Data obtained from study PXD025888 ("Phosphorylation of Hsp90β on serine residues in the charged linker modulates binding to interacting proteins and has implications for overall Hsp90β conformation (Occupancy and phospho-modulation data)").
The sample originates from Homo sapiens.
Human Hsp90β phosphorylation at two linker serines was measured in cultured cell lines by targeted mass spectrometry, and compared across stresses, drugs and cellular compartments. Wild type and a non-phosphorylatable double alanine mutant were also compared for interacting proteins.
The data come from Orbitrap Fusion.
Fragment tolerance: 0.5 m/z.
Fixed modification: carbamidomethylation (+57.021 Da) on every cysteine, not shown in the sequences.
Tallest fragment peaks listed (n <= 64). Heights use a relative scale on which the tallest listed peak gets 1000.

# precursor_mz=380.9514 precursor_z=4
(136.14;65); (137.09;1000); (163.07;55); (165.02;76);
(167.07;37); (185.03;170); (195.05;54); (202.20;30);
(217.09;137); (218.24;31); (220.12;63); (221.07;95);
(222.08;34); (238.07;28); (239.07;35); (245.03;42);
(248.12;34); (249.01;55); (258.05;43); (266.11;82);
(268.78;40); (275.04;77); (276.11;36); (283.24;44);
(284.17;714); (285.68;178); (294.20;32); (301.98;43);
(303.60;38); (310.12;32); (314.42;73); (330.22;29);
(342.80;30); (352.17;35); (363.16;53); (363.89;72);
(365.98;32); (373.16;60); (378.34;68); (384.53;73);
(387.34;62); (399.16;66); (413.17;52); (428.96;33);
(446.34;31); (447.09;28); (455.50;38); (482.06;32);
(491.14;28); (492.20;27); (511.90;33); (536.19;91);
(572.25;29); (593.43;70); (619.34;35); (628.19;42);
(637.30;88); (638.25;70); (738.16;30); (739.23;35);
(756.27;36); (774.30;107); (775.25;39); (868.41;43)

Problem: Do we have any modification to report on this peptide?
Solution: Reportable modification: yes; a heavy SILAC label on K2 and a heavy SILAC label on R12.

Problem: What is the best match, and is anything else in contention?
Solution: TK[Label:13C(6)15N(2)]PFQHHTHDVR[Label:13C(6)15N(4)] 99%

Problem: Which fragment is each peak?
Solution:
* 167.07 = y1-H2O
* 185.03 = y1
* 220.12 = b2-H2O
* 221.07 = b2-NH3
* 238.07 = b2
* 266.11 = y2-H2O
* 284.17 = y2
* 399.16 = y3
* 536.19 = y4
* 637.30 = y5
* 774.30 = y6
* 775.25 = y6 M+1

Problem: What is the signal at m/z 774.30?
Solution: The peak at m/z 774.30 comes from y6, that is, the last 6 residues (HTHDVR), charge 1+.

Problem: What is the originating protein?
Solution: U3 small nucleolar RNA-associated protein 4 homolog (UTP4, Q969X6), residues 280 to 291.

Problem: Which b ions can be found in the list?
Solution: b2.